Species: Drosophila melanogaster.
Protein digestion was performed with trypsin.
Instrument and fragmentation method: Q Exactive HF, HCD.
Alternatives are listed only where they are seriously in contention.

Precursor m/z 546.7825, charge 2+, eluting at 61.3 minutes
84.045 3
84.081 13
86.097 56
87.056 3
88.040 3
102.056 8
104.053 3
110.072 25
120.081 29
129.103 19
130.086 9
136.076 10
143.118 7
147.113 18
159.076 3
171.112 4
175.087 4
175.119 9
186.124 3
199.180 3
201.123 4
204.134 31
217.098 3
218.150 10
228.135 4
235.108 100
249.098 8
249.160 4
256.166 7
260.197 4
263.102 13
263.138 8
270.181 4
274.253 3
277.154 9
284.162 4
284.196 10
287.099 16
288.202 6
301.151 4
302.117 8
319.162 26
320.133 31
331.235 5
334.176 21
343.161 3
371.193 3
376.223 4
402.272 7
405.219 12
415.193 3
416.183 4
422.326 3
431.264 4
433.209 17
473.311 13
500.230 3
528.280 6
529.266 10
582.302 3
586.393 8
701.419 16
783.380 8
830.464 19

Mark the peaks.
147.113 y1; 218.150 y2; 331.235 y3; 402.272 y4; 473.311 y5; 586.393 y6; 701.419 y7; 830.464 y8; 263.102 b2; 129.103 y1-H2O; 130.086 y1-NH3; 201.123 y2-NH3; 88.040 a1; 235.108 a2; 256.166 int IAA; 371.193 int DIAA; 84.045 immonium E-H2O; 84.081 immonium K-NH3; 86.097 immonium L/I; 102.056 immonium E; 120.081 immonium F

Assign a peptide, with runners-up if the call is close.
1) DFEDIAALAK (99%)